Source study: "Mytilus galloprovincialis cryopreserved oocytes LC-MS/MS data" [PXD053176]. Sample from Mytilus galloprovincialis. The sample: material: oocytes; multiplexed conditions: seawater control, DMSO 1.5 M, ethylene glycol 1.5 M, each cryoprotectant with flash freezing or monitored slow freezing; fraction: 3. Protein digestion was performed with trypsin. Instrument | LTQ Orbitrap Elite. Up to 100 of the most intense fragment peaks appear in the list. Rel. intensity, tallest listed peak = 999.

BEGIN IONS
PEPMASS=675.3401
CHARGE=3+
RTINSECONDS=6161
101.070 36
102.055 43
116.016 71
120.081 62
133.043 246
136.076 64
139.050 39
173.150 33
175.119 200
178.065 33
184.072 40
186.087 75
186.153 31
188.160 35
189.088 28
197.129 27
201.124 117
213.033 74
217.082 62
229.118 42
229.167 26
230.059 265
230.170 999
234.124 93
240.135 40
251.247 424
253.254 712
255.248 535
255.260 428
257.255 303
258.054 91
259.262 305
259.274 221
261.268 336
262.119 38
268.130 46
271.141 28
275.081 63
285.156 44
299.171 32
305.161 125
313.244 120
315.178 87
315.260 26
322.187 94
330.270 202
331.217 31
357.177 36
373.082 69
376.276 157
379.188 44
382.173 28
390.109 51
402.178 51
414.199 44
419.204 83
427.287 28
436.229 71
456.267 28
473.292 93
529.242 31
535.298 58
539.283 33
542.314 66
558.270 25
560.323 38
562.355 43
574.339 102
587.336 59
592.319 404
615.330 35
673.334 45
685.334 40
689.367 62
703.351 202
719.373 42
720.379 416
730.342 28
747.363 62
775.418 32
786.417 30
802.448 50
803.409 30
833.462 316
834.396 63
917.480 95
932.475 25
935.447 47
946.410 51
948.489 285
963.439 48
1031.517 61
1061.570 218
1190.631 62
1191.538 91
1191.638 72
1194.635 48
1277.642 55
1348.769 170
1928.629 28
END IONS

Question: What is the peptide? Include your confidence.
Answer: C(+57.02)NDK(+229.16)SELEVQGVNFR [secure]

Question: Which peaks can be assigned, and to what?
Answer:
* 101.070 = immonium Q
* 102.055 = immonium E
* 120.081 = immonium F
* 133.043 = a1
* 175.119 = y1
* 230.170 = intact tag
* 258.054 = b2-NH3
* 271.141 = GVN internal
* 275.081 = b2
* 285.156 = VQG internal
* 305.161 = y2-NH3
* 322.187 = y2
* 357.177 = EVQ internal
* 373.082 = b3-NH3
* 390.109 = b3
* 414.199 = EVQG internal
* 419.204 = y3-NH3
* 436.229 = y3
* 535.298 = y4
* 542.314 = DK(+229.16)S-H2O internal
* 560.323 = DK(+229.16)S internal
* 574.339 = K(+229.16)SE internal
* 587.336 = NDK(+229.16) internal
* 592.319 = y5
* 689.367 = DK(+229.16)SE internal
* 703.351 = y6-NH3
* 719.373 = a4
* 720.379 = y6
* 730.342 = b4-NH3
* 747.363 = b4
* 834.396 = b5
* 935.447 = a6
* 946.410 = b6-NH3
* 948.489 = y8
* 963.439 = b6
* 1061.570 = y9
* 1277.642 = y11

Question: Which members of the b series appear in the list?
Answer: b2, b3, b4, b5 and b6.